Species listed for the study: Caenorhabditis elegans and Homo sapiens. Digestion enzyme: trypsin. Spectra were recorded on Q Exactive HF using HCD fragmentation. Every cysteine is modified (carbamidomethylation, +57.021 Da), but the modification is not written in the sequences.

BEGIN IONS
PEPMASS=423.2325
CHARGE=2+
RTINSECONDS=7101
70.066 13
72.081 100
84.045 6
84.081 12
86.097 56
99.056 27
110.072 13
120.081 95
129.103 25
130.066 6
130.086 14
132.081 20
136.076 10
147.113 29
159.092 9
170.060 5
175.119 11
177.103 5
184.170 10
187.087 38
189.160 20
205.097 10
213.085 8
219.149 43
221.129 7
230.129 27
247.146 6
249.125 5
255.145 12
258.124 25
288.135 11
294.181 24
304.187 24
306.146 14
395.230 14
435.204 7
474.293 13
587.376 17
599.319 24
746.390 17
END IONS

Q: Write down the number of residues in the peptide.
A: Its length is 7 residues.

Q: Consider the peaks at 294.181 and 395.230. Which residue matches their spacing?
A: A gap of 101.049 fits threonine (T), residue mass 101.048.

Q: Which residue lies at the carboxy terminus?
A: Residue: lysine (K).

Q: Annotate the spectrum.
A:
147.113  y1 +K
294.181  y2 +F
395.230  y3 +T
599.319  y5 +GF
746.390  y6 +F
247.146  b2 +VF
129.103  y1-H2O
130.086  y1-NH3
219.149  a2
177.103  internal FG-CO
205.097  internal FG
221.129  internal FT-CO
249.125  internal FT
288.135  internal GFT-H2O
306.146  internal GFT
72.081  immonium V
84.081  immonium K-NH3
120.081  immonium F

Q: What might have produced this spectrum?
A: VFGFTFK
How sure: 99%